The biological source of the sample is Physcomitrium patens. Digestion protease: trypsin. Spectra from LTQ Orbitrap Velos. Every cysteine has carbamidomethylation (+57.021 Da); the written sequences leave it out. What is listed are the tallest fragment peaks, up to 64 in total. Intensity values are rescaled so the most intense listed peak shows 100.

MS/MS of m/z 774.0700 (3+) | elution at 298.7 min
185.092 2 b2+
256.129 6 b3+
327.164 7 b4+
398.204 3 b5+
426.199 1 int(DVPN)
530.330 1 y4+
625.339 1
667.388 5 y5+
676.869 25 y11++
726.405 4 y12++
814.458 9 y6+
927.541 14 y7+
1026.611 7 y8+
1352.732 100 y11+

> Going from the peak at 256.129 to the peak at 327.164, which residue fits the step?
The separation is 71.035, consistent with alanine (A) at residue mass 71.037.

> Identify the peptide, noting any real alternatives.
(+42.01)-AAAAANLEDVPNDVLFHELLR
P(correct): 99%
Could also be: none

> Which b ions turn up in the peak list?
b2, b3, b4 and b5.

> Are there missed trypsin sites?
None.

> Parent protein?
adenylate kinase (LOC112288193, A9SB18), residues 2 to 22.